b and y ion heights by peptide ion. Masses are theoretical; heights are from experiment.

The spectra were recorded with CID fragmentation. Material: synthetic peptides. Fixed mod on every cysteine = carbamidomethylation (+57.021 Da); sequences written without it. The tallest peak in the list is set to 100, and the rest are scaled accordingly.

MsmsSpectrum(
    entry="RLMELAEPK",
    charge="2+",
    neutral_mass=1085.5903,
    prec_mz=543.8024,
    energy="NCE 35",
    peaks=[(244.1656, 39, "y2"), (444.2453, 1, "y4"), (530.2755, 7, "b4"), (557.3293, 4, "y5"), (643.3596, 4, "b5"), (686.3719, 2, "y6"), (714.3967, 11, "b6"), (843.4393, 100, "b7"), (930.4965, 1, "y8")]
)

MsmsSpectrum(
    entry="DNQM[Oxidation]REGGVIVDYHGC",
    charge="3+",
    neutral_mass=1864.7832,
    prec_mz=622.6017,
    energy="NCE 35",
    peaks=[(179.0485, 1, "y1"), (230.0771, 1, "b2"), (236.0699, 1, "y2"), (326.1132, 1, "y5++"), (373.1289, 3, "y3"), (375.6474, 7, "y6++"), (395.6610, 2, "b6++"), (424.1718, 3, "b7++"), (432.1895, 34, "y7++"), (452.6825, 5, "b8++"), (481.7237, 5, "y8++"), (502.2167, 62, "b9++"), (505.1711, 3, "b4"), (510.2344, 2, "y9++"), (536.1922, 24, "y4"), (558.7587, 71, "b10++"), (603.2664, 2, "y11++"), (608.2930, 28, "b11++"), (651.2191, 53, "y5"), (661.2722, 3, "b5"), (665.8065, 17, "b12++"), (681.3170, 5, "y12++"), (747.3381, 5, "b13++"), (750.2875, 100, "y6"), (754.8347, 6, "y13++"), (790.3148, 3, "b6"), (815.8676, 11, "b14++"), (818.8640, 9, "y14++"), (844.3783, 7, "b15++"), (847.3363, 3, "b7"), (863.3716, 64, "y7"), (904.3577, 7, "b8"), (962.4400, 2, "y8"), (1003.4261, 36, "b9"), (1019.4615, 2, "y9"), (1076.4829, 1, "y10"), (1116.5103, 4, "b10")]
)

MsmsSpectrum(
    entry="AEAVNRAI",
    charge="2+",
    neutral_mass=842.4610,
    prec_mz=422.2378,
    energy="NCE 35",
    peaks=[(132.1019, 5, "y1"), (201.0870, 50, "b2"), (203.1390, 5, "y2"), (272.1241, 22, "b3"), (321.1719, 2, "b6++"), (322.1979, 9, "y6++"), (356.6905, 17, "b7++"), (359.2401, 5, "y3"), (371.1925, 21, "b4"), (386.7192, 7, "y7++"), (473.2831, 53, "y4"), (485.2354, 3, "b5"), (572.3515, 33, "y5"), (641.3365, 9, "b6"), (643.3886, 100, "y6"), (712.3737, 21, "b7")]
)

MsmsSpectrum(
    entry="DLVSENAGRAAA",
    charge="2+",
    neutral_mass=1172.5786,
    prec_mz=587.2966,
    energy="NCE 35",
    peaks=[(229.1183, 4, "b2"), (232.1292, 2, "y3"), (258.6481, 1, "y6++"), (328.1867, 6, "b3"), (388.2303, 3, "y4"), (415.2187, 3, "b4"), (445.2518, 10, "y5"), (471.7356, 16, "b9++"), (473.2411, 10, "y10++"), (507.2542, 100, "b10++"), (516.2889, 9, "y6"), (529.7831, 12, "y11++"), (542.7727, 95, "b11++"), (544.2613, 7, "b5"), (630.3318, 5, "y7"), (658.3043, 4, "b6"), (729.3414, 6, "b7"), (759.3744, 5, "y8"), (786.3629, 6, "b8"), (846.4064, 14, "y9"), (942.4639, 9, "b9"), (945.4749, 3, "y10"), (1013.5010, 11, "b10")]
)

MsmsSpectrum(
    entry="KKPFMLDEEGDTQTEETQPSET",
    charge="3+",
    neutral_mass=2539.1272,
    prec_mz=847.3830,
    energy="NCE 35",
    peaks=[(433.1929, 12, "y4"), (559.7812, 2, "b9++"), (645.8054, 3, "b11++"), (662.2991, 1, "y6"), (696.3292, 2, "b12++"), (760.3585, 5, "b13++"), (791.3417, 1, "y7"), (810.8823, 3, "b14++"), (875.4036, 5, "b15++"), (939.9249, 5, "b16++"), (990.4488, 5, "b17++"), (1021.4320, 1, "y9"), (1054.4780, 100, "b18++"), (1103.0044, 2, "b19++"), (1146.5205, 13, "b20++"), (1211.0417, 17, "b21++")]
)

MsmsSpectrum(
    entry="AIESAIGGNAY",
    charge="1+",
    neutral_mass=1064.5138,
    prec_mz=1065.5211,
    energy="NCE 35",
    peaks=[(472.2402, 8, "b5"), (481.2041, 2, "y5"), (585.3243, 17, "b6"), (594.2882, 13, "y6"), (642.3457, 5, "b7"), (665.3253, 5, "y7"), (699.3672, 5, "b8"), (752.3574, 7, "y8"), (813.4101, 16, "b9"), (881.4000, 6, "y9"), (884.4472, 100, "b10")]
)

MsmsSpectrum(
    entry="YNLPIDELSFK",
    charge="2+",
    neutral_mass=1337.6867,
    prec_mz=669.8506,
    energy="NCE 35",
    peaks=[(278.1135, 34, "b2"), (381.2133, 4, "y3"), (391.1976, 20, "b3"), (474.7555, 4, "y8++"), (488.2504, 2, "b4"), (494.2973, 2, "y4"), (531.2975, 15, "y9++"), (588.3190, 1, "y10++"), (601.3344, 2, "b5"), (623.3399, 6, "y5"), (716.3614, 3, "b6"), (738.3668, 4, "y6"), (845.4039, 1, "b7"), (851.4509, 4, "y7"), (948.5037, 100, "y8"), (958.4880, 2, "b8"), (1045.5200, 1, "b9"), (1061.5878, 23, "y9"), (1175.6306, 1, "y10"), (1192.5885, 1, "b10")]
)

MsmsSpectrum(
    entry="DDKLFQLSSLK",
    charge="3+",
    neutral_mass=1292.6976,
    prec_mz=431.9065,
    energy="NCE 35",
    peaks=[(147.1128, 5, "y1"), (217.6341, 4, "y4++"), (231.0612, 15, "b2"), (260.1969, 6, "y2"), (274.1761, 16, "y5++"), (310.1579, 7, "b5++"), (338.2054, 18, "y6++"), (347.2289, 19, "y3"), (359.1561, 5, "b3"), (374.1872, 92, "b6++"), (411.7396, 9, "y7++"), (434.2609, 3, "y4"), (468.2816, 4, "y8++"), (472.2402, 10, "b4"), (474.2453, 8, "b8++"), (517.7613, 13, "b9++"), (532.3292, 47, "y9++"), (547.3450, 100, "y5"), (574.3033, 3, "b10++"), (589.8426, 7, "y10++"), (619.3086, 26, "b5"), (675.4036, 13, "y6"), (747.3672, 27, "b6"), (860.4512, 2, "b7")]
)

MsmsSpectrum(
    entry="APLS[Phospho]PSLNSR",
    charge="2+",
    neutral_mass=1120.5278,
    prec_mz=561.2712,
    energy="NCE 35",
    peaks=[(169.0972, 4, "b2"), (175.1190, 3, "y1"), (262.1510, 7, "y2"), (282.1812, 6, "b3"), (337.1850, 1, "y6++"), (376.1939, 15, "y3"), (449.1796, 6, "b4"), (477.2262, 28, "y8++"), (489.2780, 7, "y4"), (525.7526, 92, "y9++"), (576.3100, 5, "y5"), (633.2643, 2, "b6"), (673.3628, 100, "y6"), (746.3484, 2, "b7"), (840.3611, 15, "y7"), (860.3914, 3, "b8"), (953.4452, 11, "y8"), (1050.4979, 1, "y9")]
)

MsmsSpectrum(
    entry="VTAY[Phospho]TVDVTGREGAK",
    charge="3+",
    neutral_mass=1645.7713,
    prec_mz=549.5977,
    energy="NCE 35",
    peaks=[(201.1234, 7, "b2"), (275.1714, 2, "y3"), (359.6957, 1, "y7++"), (409.2299, 13, "y8++"), (466.7434, 2, "y9++"), (515.1901, 3, "b4"), (516.2776, 27, "y10++"), (566.8015, 5, "y11++"), (617.3365, 2, "y6"), (688.3163, 12, "y12++"), (715.3062, 3, "b6"), (718.3842, 3, "y7"), (723.8348, 100, "y13++"), (774.3587, 54, "y14++"), (817.4526, 3, "y8"), (830.3332, 3, "b7"), (932.4796, 1, "y9")]
)